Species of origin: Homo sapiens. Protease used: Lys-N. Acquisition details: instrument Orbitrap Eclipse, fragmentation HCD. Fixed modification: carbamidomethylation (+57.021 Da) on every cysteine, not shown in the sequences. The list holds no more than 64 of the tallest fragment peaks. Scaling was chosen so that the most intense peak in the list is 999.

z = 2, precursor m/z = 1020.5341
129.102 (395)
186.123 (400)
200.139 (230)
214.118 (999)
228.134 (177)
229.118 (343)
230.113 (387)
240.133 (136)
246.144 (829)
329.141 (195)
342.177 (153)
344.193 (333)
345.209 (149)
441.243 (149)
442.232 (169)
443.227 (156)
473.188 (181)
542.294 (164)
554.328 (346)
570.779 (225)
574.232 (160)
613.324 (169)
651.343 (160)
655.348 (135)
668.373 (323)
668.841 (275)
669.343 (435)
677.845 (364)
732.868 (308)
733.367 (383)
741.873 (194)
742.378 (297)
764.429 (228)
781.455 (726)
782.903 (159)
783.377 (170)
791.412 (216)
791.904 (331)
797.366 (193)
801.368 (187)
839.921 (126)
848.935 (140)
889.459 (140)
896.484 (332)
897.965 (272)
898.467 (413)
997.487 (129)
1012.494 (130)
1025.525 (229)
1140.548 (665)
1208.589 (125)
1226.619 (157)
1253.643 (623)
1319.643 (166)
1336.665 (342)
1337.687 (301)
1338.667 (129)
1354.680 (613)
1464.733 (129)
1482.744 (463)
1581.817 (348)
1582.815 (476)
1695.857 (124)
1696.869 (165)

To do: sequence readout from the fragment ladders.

The precursor, m/z 1020.5341 with charge state 2+, has neutral mass 2039.054 Da.

The y-ion series, read from the C-terminus, with a start of 19.018 (water plus a proton):
y2 246.144: +227.126 = a gap that could be A + R, or L/I + N, or Q + V
y3 345.209: +99.065 = V
y? 1696.869: +1351.660 = a gap, left open
From the last y ion to the whole peptide (MH+): 343.19 = a gap, left open

The b ladder begins at 1.007 (a proton) and is read from the N-terminus:
b? 344.193: +343.186 = a gap, left open
b? 441.243: +97.050 = P
b? 554.328: +113.085 = L/I
b? 668.373: +114.045 = N
b? 781.455: +113.082 = L/I
b? 896.484: +115.029 = D
b? 1025.525: +129.041 = E
b? 1140.548: +115.023 = D
b? 1253.643: +113.095 = L/I
b? 1354.680: +101.037 = T
b? 1482.744: +128.064 = Q
b? 1581.817: +99.073 = V
b? 1695.857: +114.040 = N
From the final b ion to the full peptide (MH+, water subtracted): 326.19 = a gap, left open

Sequence with mass gaps: [343.186 Da]PLNLDEDLTQVNV[227.126 Da]. Read L as L or I.

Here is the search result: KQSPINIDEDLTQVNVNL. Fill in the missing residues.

343.186: KQS, 343.186 by calculation
227.126: NL, 227.127 by calculation
Total: 2039.053 Da calculated, 2039.054 Da from the precursor.

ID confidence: 99%
Ion assignments: y2 246.144, y3 345.209, y15 1696.869, b3 344.193, b4 441.243, b5 554.328, b6 668.373, b7 781.455, b8 896.484, b9 1025.525, b10 1140.548, b10^2 570.779, b11 1253.643, b12 1354.680, b12^2 677.845, b13 1482.744, b13^2 741.873, b14 1581.817, b14^2 791.412, b15 1695.857, b16^2 897.965, y2-H2O 228.134, y2-NH3 229.118, y4-NH3 442.232, y14-NH3 1582.815, b2-NH3 240.133, b6-NH3 651.343, b7-NH3 764.429, b12-H2O 1336.665, b12-H2O^2 668.841, b13-H2O 1464.733, b13-H2O^2 732.868, b13-NH3^2 733.367, b14-NH3^2 782.903, b15-NH3^2 839.921, b16-NH3^2 889.459, internal VN-CO 186.123, internal VN 214.118, internal TQ 230.113, internal QVN 342.177, internal TQVN 443.227, internal IDED 473.188, b12-H2O^2 isotope 669.343, b13^2 isotope 742.378, b16^2 isotope 898.467